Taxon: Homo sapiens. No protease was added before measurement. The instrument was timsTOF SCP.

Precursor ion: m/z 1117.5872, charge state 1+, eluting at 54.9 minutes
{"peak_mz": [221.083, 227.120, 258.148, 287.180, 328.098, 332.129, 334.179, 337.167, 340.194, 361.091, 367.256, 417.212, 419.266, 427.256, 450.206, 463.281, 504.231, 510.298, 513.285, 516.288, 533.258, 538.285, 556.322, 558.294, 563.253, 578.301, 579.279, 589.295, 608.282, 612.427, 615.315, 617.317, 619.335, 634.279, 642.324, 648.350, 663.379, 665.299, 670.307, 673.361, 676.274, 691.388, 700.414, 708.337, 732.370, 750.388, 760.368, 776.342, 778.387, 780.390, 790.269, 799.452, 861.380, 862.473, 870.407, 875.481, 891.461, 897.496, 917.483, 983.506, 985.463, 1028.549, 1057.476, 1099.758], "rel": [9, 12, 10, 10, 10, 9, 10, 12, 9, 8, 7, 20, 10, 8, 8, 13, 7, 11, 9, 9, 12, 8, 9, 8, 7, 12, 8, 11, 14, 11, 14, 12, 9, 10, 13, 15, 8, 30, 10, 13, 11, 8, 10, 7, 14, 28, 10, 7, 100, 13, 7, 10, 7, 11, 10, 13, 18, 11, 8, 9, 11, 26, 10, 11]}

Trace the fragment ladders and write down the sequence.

Precursor neutral mass is 1116.580 Da (m/z 1117.5872, charge state 1+).

y series, C-terminal end first, starting from the mass of water plus a proton (19.018):
y2 227.120: +208.102 = a gap that may be A + H (this step gives no order)
y3 340.194: +113.074 = L/I
y5 510.298: +170.104 = a gap that may be A + V, or G + L/I (this step gives no order)
y6 673.361: +163.063 = Y
y8 917.483: +244.122 = a gap that may be F + P, or L/I + M (this step gives no order)
Mass difference, last y ion to MH+: 200.10 = a gap that may be L/I + S, or T + V (this step gives no order)

b series (read from the N-terminus; start 1.007, a proton):
b(n) 332.129: +331.122 = a stretch of undetermined residues
b(n) 608.282: +276.153 = a gap that may be L/I + Y (this step gives no order)
b(n) 665.299: +57.017 = G
b(n) 778.387: +113.088 = L/I
b(n) 891.461: +113.074 = L/I
Gap between the last b ion and the whole peptide (MH+, less water): 208.12 = a gap that may be A + H (this step gives no order)

Joining the ladders at b 332.129 and y 917.483: 131.02 = M
Joining the ladders at b 332.129 and y 673.361: 113.10 = L/I

So far the sequence reads {200.10}MLYGLL{208.102}, with masses in place of the unread parts. Read L as L or I.

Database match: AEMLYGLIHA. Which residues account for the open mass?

200.10 Da is AE, whose residues add up to 200.080.
208.102 Da is HA, whose residues add up to 208.096.
The peptide's calculated mass is 1116.564 Da.

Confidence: confident, 99%
Identified fragments:
y(2)	227.120
b(3)	332.129
int LYG	334.179
y(3)	340.194
y(5)	510.298
b(5)	608.282
b(6)	665.299
y(6)	673.361
a(7)	750.388
b(7)-18	760.368
b(7)	778.387
b(8)	891.461
y(8)	917.483
b(9)	1028.549